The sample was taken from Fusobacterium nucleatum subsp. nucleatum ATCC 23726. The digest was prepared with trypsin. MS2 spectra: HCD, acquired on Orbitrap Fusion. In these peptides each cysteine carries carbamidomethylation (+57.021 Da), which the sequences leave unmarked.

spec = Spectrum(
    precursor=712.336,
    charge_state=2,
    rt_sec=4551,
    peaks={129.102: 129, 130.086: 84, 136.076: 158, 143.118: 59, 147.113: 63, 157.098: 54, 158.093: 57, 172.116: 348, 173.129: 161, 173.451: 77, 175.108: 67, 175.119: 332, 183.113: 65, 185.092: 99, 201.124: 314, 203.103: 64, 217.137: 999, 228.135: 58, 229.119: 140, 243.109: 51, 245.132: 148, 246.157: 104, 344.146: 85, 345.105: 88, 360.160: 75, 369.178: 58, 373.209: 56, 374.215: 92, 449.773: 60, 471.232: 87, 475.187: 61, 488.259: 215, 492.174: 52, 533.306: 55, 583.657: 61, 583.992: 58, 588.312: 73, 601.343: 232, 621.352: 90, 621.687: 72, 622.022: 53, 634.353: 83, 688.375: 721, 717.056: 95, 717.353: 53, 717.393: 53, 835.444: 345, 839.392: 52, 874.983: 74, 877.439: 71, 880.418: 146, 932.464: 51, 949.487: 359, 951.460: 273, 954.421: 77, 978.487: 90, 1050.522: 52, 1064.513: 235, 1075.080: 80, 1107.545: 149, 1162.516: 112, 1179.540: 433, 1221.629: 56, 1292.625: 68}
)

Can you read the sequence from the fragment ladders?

Neutral mass 1422.657 Da (precursor m/z 712.336, 2+).

y series, read from the C-terminus, beginning at water plus a proton (19.018):
y1 175.119: +156.101 = R
y2 246.157: +71.038 = A
y3 374.215: +128.058 = Q
y4 488.259: +114.044 = N
y5 601.343: +113.084 = L/I
y6 688.375: +87.032 = S
y7 835.444: +147.069 = F
y8 949.487: +114.043 = N
y9 1064.513: +115.026 = D
y10 1179.540: +115.027 = D
y11 1292.625: +113.085 = L/I
Mass difference, last y ion to MH+: 131.04 = M

Start at 1.007 (a proton) and follow the b series from the N-terminus:
b2 245.132: +244.125 = a mass that would fit F + P, or L/I + M
b3 360.160: +115.028 = D
b4 475.187: +115.027 = D

The peptide MLDDNFSLNQAR is the match, with a theoretical mass of 1422.656 Da. The ladders do not distinguish L from I.

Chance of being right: 0.99
Peak assignments:
- 175.119: y1
- 246.157: y2
- 374.215: y3
- 488.259: y4
- 601.343: y5
- 688.375: y6
- 835.444: y7
- 949.487: y8
- 1064.513: y9
- 1179.540: y10
- 1292.625: y11
- 245.132: b2
- 360.160: b3
- 475.187: b4
- 158.093: y1-NH3
- 471.232: y4-NH3
- 932.464: y8-NH3
- 1162.516: y10-NH3
- 217.137: a2
- 173.129: SL-CO internal
- 183.113: SL-H2O internal
- 201.124: SL internal
- 228.135: LN internal
- 229.119: LD internal
- 243.109: NQ internal
- 344.146: LDD internal
- 345.105: DDN internal
- 492.174: DDNF internal